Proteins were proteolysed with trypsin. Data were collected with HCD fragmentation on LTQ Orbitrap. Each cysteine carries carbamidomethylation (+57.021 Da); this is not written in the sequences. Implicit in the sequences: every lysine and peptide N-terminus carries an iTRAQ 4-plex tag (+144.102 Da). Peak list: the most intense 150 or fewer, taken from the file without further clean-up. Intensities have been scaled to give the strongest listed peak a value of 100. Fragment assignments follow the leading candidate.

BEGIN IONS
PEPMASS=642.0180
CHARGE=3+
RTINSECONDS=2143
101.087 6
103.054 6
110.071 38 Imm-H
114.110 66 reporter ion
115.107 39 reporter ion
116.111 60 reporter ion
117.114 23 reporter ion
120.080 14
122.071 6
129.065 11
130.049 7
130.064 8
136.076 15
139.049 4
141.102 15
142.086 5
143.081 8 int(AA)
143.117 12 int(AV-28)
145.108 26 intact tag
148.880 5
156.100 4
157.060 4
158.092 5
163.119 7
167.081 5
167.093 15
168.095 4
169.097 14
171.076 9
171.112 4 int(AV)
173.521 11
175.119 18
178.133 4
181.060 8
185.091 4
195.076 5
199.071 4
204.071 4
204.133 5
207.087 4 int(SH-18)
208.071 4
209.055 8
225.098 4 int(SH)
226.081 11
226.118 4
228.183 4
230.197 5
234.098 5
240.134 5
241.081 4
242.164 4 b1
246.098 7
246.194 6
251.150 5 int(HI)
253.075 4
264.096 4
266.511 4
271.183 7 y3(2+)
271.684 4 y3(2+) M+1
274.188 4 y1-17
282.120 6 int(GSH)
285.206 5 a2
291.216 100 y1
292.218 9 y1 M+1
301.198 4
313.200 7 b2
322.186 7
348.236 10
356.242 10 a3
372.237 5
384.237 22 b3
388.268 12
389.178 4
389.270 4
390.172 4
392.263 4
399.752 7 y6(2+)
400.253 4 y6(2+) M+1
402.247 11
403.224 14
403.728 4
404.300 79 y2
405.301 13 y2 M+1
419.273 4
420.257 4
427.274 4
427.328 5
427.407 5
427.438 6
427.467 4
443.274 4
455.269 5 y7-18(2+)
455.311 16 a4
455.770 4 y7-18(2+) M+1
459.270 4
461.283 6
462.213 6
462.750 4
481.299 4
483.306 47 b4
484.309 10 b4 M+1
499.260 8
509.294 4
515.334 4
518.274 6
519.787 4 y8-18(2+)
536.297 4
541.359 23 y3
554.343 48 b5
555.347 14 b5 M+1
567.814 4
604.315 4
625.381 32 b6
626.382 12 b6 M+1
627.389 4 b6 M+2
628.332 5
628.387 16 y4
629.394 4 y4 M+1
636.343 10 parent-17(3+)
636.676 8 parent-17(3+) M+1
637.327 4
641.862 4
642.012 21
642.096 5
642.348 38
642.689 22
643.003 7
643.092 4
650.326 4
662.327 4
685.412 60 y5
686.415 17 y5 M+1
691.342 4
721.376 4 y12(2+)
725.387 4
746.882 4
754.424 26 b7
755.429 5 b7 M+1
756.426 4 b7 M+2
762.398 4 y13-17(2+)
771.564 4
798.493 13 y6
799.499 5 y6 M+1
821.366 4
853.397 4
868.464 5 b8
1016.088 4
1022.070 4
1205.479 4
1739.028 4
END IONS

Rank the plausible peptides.
PAAVAAENEEIGSHIK, 0.99